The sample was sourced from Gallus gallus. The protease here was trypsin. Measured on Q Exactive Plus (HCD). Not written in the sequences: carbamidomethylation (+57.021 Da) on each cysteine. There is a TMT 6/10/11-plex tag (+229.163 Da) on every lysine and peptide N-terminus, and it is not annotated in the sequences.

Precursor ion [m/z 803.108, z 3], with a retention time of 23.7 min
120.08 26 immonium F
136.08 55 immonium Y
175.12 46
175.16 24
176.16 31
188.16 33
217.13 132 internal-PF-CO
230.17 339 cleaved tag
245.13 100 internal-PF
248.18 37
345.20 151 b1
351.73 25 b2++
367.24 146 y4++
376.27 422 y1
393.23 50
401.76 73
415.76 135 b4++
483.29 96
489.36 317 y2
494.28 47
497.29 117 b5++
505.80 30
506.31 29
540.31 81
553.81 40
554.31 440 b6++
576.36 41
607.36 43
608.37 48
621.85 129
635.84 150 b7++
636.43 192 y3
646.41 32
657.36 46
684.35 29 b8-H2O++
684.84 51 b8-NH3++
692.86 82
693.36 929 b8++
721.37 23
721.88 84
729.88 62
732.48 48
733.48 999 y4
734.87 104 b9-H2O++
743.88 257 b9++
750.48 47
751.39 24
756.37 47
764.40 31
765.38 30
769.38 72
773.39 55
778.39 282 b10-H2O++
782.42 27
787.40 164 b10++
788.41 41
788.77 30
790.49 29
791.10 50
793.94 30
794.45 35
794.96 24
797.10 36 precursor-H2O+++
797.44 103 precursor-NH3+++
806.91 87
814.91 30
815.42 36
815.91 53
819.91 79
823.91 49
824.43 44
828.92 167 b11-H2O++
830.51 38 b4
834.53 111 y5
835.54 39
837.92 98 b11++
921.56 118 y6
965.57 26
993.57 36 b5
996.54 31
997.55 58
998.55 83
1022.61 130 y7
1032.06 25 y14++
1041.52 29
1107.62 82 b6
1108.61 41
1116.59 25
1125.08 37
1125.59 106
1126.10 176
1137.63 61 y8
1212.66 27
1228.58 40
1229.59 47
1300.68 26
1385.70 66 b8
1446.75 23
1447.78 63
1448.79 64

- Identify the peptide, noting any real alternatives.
  - DKGAYNYDTSTPFLK (confident)

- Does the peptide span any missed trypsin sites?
  1 altogether: after K2.

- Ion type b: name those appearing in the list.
  b1, b2, b4, b5, b6, b7, b8, b9, b10 and b11.

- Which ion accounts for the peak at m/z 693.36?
  Assignment for m/z 693.36: b8++, i.e. the first 8 residues (DKGAYNYD), charge 2+.